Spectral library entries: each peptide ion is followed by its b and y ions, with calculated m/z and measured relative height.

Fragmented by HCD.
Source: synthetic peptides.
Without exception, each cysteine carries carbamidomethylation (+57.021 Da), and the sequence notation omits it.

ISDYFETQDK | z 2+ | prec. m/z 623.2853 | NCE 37
[147.113, 111] "y1"
[201.123, 349] "b2"
[262.140, 420] "y2"
[316.150, 268] "b3"
[390.198, 288] "y3"
[491.246, 999] "y4"
[620.289, 548] "y5"
[767.357, 704] "y6"
[930.420, 402] "y7"
[1045.447, 333] "y8"
[1132.479, 614] "y9"

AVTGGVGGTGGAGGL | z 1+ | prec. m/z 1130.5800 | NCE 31
[132.102, 37] "y1"
[171.113, 47] "b2"
[189.123, 53] "y2"
[246.145, 131] "y3"
[272.160, 56] "b3"
[317.182, 142] "y4"
[329.182, 46] "b4"
[374.203, 178] "y5"
[386.203, 642] "b5"
[431.225, 363] "y6"
[485.272, 328] "b6"
[532.273, 363] "y7"
[542.293, 140] "b7"
[589.294, 367] "y8"
[599.315, 166] "b8"
[646.315, 999] "y9"
[700.362, 180] "b9"
[745.384, 165] "y10"
[757.384, 73] "b10"
[802.405, 163] "y11"
[814.405, 133] "b11"
[859.427, 212] "y12"
[885.442, 146] "b12"
[942.464, 210] "b13"
[960.474, 183] "y13"
[999.485, 46] "b14"

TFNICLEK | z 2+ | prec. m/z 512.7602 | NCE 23
[147.113, 32] "y1"
[249.123, 358] "b2"
[276.155, 23] "y2"
[363.166, 62] "b3"
[388.702, 18] "y6++"
[389.239, 17] "y3"
[462.236, 74] "y7++"
[476.250, 24] "b4"
[549.270, 124] "y4"
[636.281, 4] "b5"
[662.354, 147] "y5"
[749.365, 8] "b6"
[776.397, 999] "y6"
[878.408, 15] "b7"
[923.466, 57] "y7"

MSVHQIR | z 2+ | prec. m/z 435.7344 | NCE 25
[175.119, 192] "y1"
[219.080, 293] "b2"
[277.164, 886] "y4++"
[288.203, 122] "y2"
[318.148, 23] "b3"
[326.698, 769] "y5++"
[370.214, 868] "y6++"
[416.262, 515] "y3"
[455.207, 148] "b4"
[553.320, 999] "y4"
[583.266, 78] "b5"
[652.389, 353] "y5"
[696.350, 55] "b6"
[739.421, 615] "y6"

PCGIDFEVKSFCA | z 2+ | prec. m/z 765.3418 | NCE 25
[250.086, 999] "y2"
[258.091, 965] "b2"
[315.112, 611] "b3"
[397.154, 165] "y3"
[428.196, 679] "b4"
[484.186, 123] "y4"
[543.223, 814] "b5"
[567.268, 58] "b10++"
[612.281, 683] "y5"
[640.803, 106] "b11++"
[690.292, 150] "b6"
[711.349, 491] "y6"
[716.815, 148] "y12++"
[720.818, 125] "b12++"
[819.334, 367] "b7"
[840.392, 322] "y7"
[918.403, 521] "b8"
[987.460, 573] "y8"
[1046.498, 238] "b9"
[1102.487, 674] "y9"
[1133.530, 109] "b10"
[1215.571, 102] "y10"
[1272.593, 682] "y11"
[1280.598, 228] "b11"
[1432.624, 195] "y12"

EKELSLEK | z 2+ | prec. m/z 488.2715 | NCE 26
[147.113, 243] "y1"
[258.145, 130] "b2"
[276.155, 152] "y2"
[387.187, 69] "b3"
[389.239, 91] "y3"
[423.750, 286] "y7++"
[476.271, 524] "y4"
[500.271, 10] "b4"
[587.304, 10] "b5"
[589.356, 376] "y5"
[700.388, 127] "b6"
[718.398, 999] "y6"
[829.430, 63] "b7"
[846.493, 29] "y7"

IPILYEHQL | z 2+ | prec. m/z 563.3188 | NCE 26
[132.102, 7] "y1"
[211.144, 233] "b2"
[260.160, 45] "y2"
[324.228, 122] "b3"
[397.219, 53] "y3"
[433.742, 6] "b7++"
[437.312, 36] "b4"
[458.250, 16] "y7++"
[497.771, 136] "b8++"
[506.777, 999] "y8++"
[526.262, 41] "y4"
[600.376, 8] "b5"
[689.325, 185] "y5"
[729.418, 16] "b6"
[802.409, 330] "y6"
[866.477, 58] "b7"
[915.493, 237] "y7"
[994.536, 8] "b8"
[1012.546, 201] "y8"

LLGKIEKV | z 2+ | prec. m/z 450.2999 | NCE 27
[118.086, 74] "y1"
[227.175, 246] "b2"
[246.181, 70] "y2"
[284.197, 18] "b3"
[337.216, 118] "y6++"
[375.224, 61] "y3"
[391.760, 67] "b7++"
[393.758, 251] "y7++"
[412.292, 38] "b4"
[488.308, 81] "y4"
[525.376, 43] "b5"
[616.403, 36] "y5"
[654.419, 76] "b6"
[673.424, 999] "y6"
[782.513, 47] "b7"
[786.508, 252] "y7"

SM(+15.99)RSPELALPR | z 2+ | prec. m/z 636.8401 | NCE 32
[175.119, 680] "y1"
[235.075, 95] "b2"
[272.172, 318] "y2"
[391.176, 172] "b3"
[444.716, 93] "b8++"
[456.293, 153] "y4"
[478.208, 104] "b4"
[519.806, 176] "y9++"
[569.377, 458] "y5"
[704.303, 104] "b6"
[795.472, 999] "y7"
[882.504, 802] "y8"
[888.424, 231] "b8"
[1001.508, 339] "b9"

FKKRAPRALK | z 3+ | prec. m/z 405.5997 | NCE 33
[147.113, 107] "y1"
[406.267, 439] "y7++"
[442.783, 61] "b7++"
[470.314, 999] "y8++"
[478.301, 88] "b8++"
[534.362, 825] "y9++"
[560.367, 17] "b4"
[584.388, 46] "y5"
[655.425, 60] "y6"

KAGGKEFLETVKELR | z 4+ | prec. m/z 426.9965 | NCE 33
[175.119, 278] "y1"
[200.139, 38] "b2"
[221.642, 32] "b5++"
[240.134, 67] "b7+++"
[257.161, 14] "b3"
[273.174, 225] "y4++"
[286.164, 33] "b6++"
[288.203, 736] "y2"
[314.182, 197] "b4"
[322.708, 108] "y5++"
[359.698, 26] "b7++"
[373.232, 345] "y6++"
[378.889, 32] "y9+++"
[416.240, 52] "b8++"
[417.246, 923] "y3"
[437.753, 323] "y7++"
[442.277, 135] "b5"
[464.601, 54] "y11+++"
[480.761, 32] "b9++"
[483.608, 100] "y12+++"
[494.295, 494] "y8++"
[502.616, 407] "y13+++"
[526.295, 770] "y14+++"
[531.285, 48] "b10++"
[545.341, 999] "y4"
[567.830, 434] "y9++"
[571.320, 35] "b6"
[632.351, 256] "y10++"
[644.409, 268] "y5"
[696.398, 11] "y11++"
[718.388, 22] "b7"
[724.909, 31] "y12++"
[745.457, 341] "y6"
[753.420, 52] "y13++"
[874.499, 225] "y7"
[960.515, 14] "b9"
[987.583, 53] "y8"
[1134.652, 11] "y9"

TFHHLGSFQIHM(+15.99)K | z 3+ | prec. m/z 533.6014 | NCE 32
[147.113, 499] "y1"
[249.123, 184] "b2"
[272.649, 74] "y4++"
[294.148, 876] "y2"
[347.177, 110] "b6++"
[386.182, 622] "b3"
[390.693, 304] "b7++"
[410.213, 319] "y6++"
[431.207, 999] "y3"
[464.227, 91] "b8++"
[482.239, 89] "y8++"
[523.241, 400] "b4"
[528.257, 481] "b9++"
[538.781, 97] "y9++"
[544.291, 628] "y4"
[607.311, 665] "y10++"
[636.325, 381] "b5"
[653.328, 101] "b11++"
[672.350, 356] "y5"
[675.840, 652] "y11++"
[693.347, 100] "b6"
[780.379, 222] "b7"
[819.418, 82] "y6"
[927.447, 76] "b8"
[963.472, 357] "y8"
[1055.506, 108] "b9"
[1076.556, 86] "y9"

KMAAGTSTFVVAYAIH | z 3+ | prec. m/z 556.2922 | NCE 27
[156.077, 999] "y1"
[269.161, 247] "y2"
[331.180, 40] "b3"
[337.187, 158] "y6++"
[340.198, 168] "y3"
[386.721, 40] "y7++"
[402.217, 41] "b4"
[448.221, 87] "b9++"
[497.755, 92] "b10++"
[503.261, 608] "y4"
[547.289, 130] "b11++"
[560.286, 75] "b6"
[574.298, 947] "y5"
[647.318, 42] "b7"
[673.367, 988] "y6"
[748.366, 362] "b8"
[769.887, 52] "y15++"
[772.435, 284] "y7"
[895.434, 765] "b9"
[919.504, 68] "y8"
[994.503, 491] "b10"

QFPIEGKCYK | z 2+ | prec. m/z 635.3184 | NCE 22
[147.113, 55] "y1"
[276.134, 423] "b2"
[310.176, 23] "y2"
[373.187, 13] "b3"
[470.207, 39] "y3"
[486.271, 18] "b4"
[497.755, 814] "y8++"
[571.289, 86] "y9++"
[598.302, 34] "y4"
[615.314, 22] "b5"
[655.323, 143] "y5"
[784.366, 97] "y6"
[897.450, 35] "y7"
[960.461, 14] "b8"
[994.503, 999] "y8"
[1123.524, 14] "b9"